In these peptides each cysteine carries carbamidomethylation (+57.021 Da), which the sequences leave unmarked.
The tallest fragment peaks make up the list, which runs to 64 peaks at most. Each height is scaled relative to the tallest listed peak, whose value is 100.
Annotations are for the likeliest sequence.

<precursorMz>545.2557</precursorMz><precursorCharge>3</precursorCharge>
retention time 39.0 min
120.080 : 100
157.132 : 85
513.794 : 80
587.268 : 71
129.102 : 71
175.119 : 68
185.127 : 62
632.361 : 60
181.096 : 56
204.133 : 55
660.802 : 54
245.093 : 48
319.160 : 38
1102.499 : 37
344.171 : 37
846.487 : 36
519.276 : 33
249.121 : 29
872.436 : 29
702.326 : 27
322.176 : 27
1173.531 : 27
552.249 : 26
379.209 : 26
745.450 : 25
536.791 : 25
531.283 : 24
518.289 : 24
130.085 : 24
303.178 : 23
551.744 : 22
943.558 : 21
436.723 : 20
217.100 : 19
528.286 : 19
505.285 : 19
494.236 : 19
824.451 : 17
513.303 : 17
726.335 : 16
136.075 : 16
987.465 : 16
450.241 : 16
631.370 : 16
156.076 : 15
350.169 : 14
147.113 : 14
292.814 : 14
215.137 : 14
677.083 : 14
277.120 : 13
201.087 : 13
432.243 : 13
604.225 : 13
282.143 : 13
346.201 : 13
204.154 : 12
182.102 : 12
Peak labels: 175.119 -> y1 +R, 379.209 -> y3 +GF, 450.241 -> y4 +A, 702.326 -> y6 +DH, 872.436 -> y8 +GL, 436.723 -> y8 2+, 987.465 -> y9 +D, 494.236 -> y9 2+, 1102.499 -> y10 +D, 551.744 -> y10 2+, 1173.531 -> y11 +A, 587.268 -> y11 2+, 660.802 -> y12 2+ +F, 185.127 -> b2 +LA, 157.132 -> a2, 120.080 -> F immonium, 552.249 -> y10 2+ isotope
Possible peptides:
* LAEFADDGLDHAGFR, 99%
Formula: C72H104N20O24
Calculated mass: 1632.7532 Da
Share of listed intensity explained: 40%
Bond coverage: 10 of 14
Stretches of unproven order: L1-A2, G8-L9, D10-H11, G13-F14

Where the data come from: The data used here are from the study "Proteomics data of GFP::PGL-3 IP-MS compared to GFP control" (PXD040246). Sample origin: Caenorhabditis elegans. Sample details: material: embryos; treatment: heat stress (26 °C); extract: GFP-Trap immunoprecipitation. The protease used was trypsin. The peptide ions were fragmented by HCD; the mass spectrometer was Orbitrap Exploris 480.